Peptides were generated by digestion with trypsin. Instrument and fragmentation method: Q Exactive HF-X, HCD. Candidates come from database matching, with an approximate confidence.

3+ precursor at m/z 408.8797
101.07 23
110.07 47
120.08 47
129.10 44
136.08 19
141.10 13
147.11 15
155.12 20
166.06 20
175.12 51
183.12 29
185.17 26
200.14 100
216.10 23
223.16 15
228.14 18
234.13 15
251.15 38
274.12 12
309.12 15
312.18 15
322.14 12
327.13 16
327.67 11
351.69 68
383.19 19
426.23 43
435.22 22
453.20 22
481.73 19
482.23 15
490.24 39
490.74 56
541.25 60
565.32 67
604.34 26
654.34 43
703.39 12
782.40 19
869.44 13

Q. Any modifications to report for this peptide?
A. No.

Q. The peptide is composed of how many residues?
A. The peptide has 10 residues.

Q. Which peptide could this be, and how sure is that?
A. NLQSQIDNHR (secure, 99%)

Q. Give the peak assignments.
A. 200.14: a2 | 541.25: y4 | 490.74: y8-NH3++ | 175.12: y1 | 110.07: immonium H | 426.23: y3 | 654.34: y5 | 490.24: y8-H2O++ | 216.10: internal-QS | 101.07: immonium Q | 435.22: y7++ | 383.19: y6-NH3++ | 782.40: y6 | 228.14: b2 | 312.18: y2 | 869.44: y7 | 327.67: y5++

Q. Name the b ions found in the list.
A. b2.

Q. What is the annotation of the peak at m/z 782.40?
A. Ion: y6. m/z: 782.40. Corresponds to the last 6 residues (QIDNHR), charge 1+.

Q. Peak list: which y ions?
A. y1, y2, y3, y4, y5, y6 and y7.

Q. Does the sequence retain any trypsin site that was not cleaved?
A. The peptide contains none.